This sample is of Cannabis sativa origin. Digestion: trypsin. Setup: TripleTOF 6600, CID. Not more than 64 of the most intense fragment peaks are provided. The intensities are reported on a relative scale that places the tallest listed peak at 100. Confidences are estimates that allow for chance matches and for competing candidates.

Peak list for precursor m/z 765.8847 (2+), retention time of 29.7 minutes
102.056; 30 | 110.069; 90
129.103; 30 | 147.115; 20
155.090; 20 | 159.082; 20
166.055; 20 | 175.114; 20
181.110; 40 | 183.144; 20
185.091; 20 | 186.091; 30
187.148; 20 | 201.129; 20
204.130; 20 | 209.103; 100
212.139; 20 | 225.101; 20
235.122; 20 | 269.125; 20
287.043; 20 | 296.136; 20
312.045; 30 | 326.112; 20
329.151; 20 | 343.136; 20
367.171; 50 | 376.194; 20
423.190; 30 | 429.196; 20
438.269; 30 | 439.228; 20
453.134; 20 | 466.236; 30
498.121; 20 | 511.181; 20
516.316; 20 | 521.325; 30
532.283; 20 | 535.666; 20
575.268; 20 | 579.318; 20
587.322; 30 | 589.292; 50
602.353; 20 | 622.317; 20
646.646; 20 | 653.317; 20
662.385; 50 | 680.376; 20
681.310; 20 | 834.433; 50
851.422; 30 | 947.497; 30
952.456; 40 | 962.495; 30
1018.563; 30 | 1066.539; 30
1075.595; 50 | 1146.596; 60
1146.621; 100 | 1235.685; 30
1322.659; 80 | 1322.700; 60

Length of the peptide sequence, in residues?
16 residues in total.

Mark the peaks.
m/z 110.07: imm. H
m/z 129.10: y1-18
m/z 147.12: y1
m/z 181.11: a2
m/z 209.10: b2
m/z 296.14: b3
m/z 367.17: b4
m/z 466.24: b5
m/z 532.28: y6
m/z 579.32: b6
m/z 589.29: y7
m/z 653.32: y14-17^2
m/z 680.38: b7
m/z 952.46: y10
m/z 1146.60: y12-18
m/z 1322.66: y14

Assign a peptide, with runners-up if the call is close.
AHSAVLTDFGGVGDGK
Estimated probability: 0.99

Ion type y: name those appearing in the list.
y1, y6, y7, y10 and y14.